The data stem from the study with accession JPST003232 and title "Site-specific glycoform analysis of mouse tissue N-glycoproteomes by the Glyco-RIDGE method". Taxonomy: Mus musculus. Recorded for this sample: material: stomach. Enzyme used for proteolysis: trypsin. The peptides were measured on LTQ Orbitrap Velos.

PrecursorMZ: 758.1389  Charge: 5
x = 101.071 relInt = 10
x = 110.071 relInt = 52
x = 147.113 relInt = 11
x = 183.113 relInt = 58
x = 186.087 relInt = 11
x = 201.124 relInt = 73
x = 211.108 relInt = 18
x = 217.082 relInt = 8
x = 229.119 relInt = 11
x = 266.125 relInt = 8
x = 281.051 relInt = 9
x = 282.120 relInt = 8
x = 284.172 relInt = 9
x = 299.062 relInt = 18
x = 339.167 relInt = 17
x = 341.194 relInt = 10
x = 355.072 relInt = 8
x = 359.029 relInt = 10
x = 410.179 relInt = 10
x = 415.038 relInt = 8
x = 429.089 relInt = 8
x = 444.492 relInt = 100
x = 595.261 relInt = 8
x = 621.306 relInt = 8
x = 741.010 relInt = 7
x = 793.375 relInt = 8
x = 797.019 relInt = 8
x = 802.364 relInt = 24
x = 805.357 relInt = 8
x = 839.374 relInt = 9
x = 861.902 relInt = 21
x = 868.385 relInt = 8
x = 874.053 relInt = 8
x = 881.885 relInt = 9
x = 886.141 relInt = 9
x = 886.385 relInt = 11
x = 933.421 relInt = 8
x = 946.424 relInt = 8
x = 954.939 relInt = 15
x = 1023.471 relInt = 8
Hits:
  EVQGSHQGQTDSQGQSSHWHQTDRQGQSSQQ(deam)GHK: 25%
  EVQGSHQGQTDSQGQSSHWHQTDRQ(deam)GQSSQQGHK: 20%
  EVQGSHQGQTDSQGQSSHWHQTDRQGQSSQ(deam)QGHK: 20%
  EVQGSHQGQTDSQGQSSHWHQTDRQGQ(deam)SSQQGHK: 15%
The fragments leave the site open.
Observed mass: 3785.658 Da
Ions assigned, taking the likeliest candidate:
y1: 147.113
y2: 284.172
y3: 341.194
y11++: 621.306
y14++: 793.375
y15++: 861.902
y16++: 954.939
y17++: 1023.471
y21+++: 802.364
y23+++: 874.053
b2: 229.119
y16-NH3++: 946.424
b2-H2O: 211.108
b3-H2O: 339.167
b8-H2O: 805.357
b9-H2O: 933.421
a2: 201.124
int. QG: 186.087
int. TD: 217.082
int. HQ: 266.125
int. GSH: 282.120
int. QGSH: 410.179
Imm-Q: 101.071
Imm-H: 110.071